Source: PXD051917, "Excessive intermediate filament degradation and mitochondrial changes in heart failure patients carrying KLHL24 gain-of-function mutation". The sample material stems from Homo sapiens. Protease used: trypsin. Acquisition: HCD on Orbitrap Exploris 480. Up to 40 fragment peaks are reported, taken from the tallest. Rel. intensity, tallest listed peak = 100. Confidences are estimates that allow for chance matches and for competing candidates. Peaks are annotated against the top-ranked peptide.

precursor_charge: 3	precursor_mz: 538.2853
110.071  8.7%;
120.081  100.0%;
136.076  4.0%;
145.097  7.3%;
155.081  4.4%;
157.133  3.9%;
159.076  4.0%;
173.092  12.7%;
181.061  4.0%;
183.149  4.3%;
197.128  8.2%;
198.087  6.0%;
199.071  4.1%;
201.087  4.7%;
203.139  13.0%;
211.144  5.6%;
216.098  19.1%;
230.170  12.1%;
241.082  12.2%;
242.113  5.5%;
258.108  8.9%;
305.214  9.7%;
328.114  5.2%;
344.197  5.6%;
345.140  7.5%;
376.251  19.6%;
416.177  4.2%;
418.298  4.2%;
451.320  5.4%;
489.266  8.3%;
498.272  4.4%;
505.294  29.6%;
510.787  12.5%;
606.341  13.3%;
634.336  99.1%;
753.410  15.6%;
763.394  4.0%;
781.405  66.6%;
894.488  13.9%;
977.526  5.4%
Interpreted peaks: 203.139 y_2, 376.251 b_1, 505.294 b_2, 634.336 b_3, 781.405 b_4, 894.488 b_5, 763.394 b_4-H2O, 977.526 b_6-H2O, 606.341 a_3, 753.410 a_4, 145.097 internal TA-CO, 155.081 internal TA-H2O, 159.076 internal AS, 173.092 internal TA, 198.087 internal SQ-H2O, 201.087 internal EA, 216.098 internal SQ, 258.108 internal QE, 345.140 internal SQE, 416.177 internal ASQE, 120.081 immonium F, 305.214 cleaved tag
First choice: [TMTpro]-AEEFLTASQEAL
Probability correct: 0.99
Competing matches: n/a
Mass error: +1.5 ppm; Intensity explained: 80%; Backbone bonds with an ion: 6 of 11; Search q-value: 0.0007; Taxon: Homo sapiens; Observed mass: 1611.834 Da; Order not shown by the fragments: T6-E10, A11-L12